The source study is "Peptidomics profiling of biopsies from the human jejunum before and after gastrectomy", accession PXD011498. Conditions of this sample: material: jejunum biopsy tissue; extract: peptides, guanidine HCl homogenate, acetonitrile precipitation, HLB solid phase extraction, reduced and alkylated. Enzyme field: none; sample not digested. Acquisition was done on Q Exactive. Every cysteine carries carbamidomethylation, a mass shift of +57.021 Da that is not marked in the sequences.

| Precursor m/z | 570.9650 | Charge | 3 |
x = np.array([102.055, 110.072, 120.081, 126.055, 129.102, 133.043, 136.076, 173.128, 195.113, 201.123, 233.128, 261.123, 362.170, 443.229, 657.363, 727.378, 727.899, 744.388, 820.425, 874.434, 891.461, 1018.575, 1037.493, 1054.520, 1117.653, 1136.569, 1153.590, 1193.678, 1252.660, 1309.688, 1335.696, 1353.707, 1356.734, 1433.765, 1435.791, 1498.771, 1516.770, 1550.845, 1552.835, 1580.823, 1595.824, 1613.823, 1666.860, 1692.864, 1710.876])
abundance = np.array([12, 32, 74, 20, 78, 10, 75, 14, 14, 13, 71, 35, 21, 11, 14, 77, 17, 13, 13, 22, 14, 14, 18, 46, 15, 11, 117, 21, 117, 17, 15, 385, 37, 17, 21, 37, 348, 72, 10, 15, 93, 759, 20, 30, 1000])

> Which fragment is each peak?
y6 at 744.388, y7 at 891.461, y8 at 1054.520, y9 at 1153.590, y10 at 1252.660, y11 at 1353.707, y12 at 1516.770, y13 at 1613.823, b2 at 195.113, b6 at 657.363, b7 at 820.425, y7-NH3 at 874.434, y8-NH3 at 1037.493, y9-NH3 at 1136.569, y11-H2O at 1335.696, y12-H2O at 1498.771, y13-H2O at 1595.824, prec at 1710.876, int. TV-CO at 173.128, int. TV at 201.123, int. PY-CO at 233.128, int. PY at 261.123, int. PYT at 362.170, immonium F at 120.081, immonium C(cam) at 133.043, immonium Y at 136.076

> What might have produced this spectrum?
PPYTVVYFPVRGRC - 99%